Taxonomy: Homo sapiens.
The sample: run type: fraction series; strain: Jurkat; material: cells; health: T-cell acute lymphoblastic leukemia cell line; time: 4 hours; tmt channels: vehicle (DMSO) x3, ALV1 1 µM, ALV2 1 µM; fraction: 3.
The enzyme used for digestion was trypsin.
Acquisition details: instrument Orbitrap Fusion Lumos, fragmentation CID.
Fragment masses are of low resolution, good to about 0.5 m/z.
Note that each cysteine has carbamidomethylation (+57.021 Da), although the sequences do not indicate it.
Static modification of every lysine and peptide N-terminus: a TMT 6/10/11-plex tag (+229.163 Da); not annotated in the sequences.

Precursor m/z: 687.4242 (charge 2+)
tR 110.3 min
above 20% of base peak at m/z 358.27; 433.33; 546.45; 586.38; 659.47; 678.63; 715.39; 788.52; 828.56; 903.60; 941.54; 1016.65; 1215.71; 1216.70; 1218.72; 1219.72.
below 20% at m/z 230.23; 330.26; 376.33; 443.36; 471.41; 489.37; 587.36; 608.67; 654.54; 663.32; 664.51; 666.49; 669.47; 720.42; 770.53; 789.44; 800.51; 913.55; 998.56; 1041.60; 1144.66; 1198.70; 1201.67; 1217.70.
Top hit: QIDELLGK
Assignment confidence: high, 99%
Calculated mass: 1372.8332 Da
Precursor mass error: +0.5 ppm
Intensity explained: 74%
Backbone bonds with an ion: 7 of 7
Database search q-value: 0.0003
Neutral mass: 1372.834 Da
Order taken from the database: none
What each peak is:
376.33 → y(1)
433.33 → y(2)
546.45 → y(3)
659.47 → y(4)
788.52 → y(5)
903.60 → y(6)
1016.65 → y(7)
358.27 → b(1)
471.41 → b(2)
586.38 → b(3)
715.39 → b(4)
828.56 → b(5)
941.54 → b(6)
998.56 → b(7)
770.53 → y(5)-H2O
330.26 → a(1)
443.36 → a(2)
800.51 → a(5)
913.55 → a(6)
678.63 → p-H2O++
587.36 → b(3) isotope
789.44 → y(5) isotope